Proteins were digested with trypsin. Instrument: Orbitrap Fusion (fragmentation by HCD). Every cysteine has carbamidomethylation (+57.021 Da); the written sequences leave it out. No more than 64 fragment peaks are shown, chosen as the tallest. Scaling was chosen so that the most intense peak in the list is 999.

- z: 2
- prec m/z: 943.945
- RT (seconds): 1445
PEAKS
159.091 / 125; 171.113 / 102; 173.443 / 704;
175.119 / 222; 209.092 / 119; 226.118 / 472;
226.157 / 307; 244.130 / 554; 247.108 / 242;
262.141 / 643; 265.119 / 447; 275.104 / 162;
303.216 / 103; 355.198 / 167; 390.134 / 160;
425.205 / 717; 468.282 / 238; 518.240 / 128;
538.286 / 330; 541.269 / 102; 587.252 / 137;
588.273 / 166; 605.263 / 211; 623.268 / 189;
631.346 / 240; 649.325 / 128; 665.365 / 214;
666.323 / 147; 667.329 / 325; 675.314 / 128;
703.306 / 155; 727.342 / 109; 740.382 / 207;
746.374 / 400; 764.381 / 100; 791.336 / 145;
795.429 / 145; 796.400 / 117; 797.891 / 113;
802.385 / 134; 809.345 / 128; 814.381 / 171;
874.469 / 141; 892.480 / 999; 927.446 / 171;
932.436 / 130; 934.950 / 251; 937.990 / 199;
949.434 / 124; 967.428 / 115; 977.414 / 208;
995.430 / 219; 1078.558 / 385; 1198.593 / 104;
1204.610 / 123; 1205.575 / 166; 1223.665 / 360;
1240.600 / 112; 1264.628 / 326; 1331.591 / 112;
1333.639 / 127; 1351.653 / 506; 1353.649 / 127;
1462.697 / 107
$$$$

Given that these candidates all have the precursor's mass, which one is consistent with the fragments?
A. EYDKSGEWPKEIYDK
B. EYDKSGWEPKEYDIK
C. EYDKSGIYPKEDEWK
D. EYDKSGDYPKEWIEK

A, peptide EYDKSGEWPKEIYDK. How many b and y ions does each candidate match? 15 for A, 10 for B, 5 for C and 5 for D.

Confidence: confident
Annotation:
| m/z | ion |
|---|---|
| 159.091 | W immonium |
| 226.157 | int PK |
| 244.130 | y2-H2O |
| 262.141 | y2 |
| 265.119 | a2 |
| 275.104 | b2-H2O |
| 355.198 | int PKE |
| 390.134 | b3-H2O |
| 425.205 | y3 |
| 468.282 | int PKEI |
| 538.286 | y4 |
| 605.263 | b5-H2O |
| 623.268 | b5 |
| 631.346 | int PKEIY |
| 649.325 | y5-H2O |
| 667.329 | y5 |
| 675.314 | b11 2+ |
| 740.382 | y12 2+ |
| 746.374 | int PKEIYD |
| 791.336 | b7-H2O |
| 795.429 | y6 |
| 797.891 | y13 2+ |
| 809.345 | b7 |
| 874.469 | y7-H2O |
| 892.480 | y7 |
| 934.950 | precursor-H2O 2+ |
| 977.414 | b8-H2O |
| 1078.558 | y8 |
| 1264.628 | y10 |
| 1331.591 | b11-H2O |
| 1333.639 | y11-H2O |
| 1351.653 | y11 |
| 1462.697 | b12 |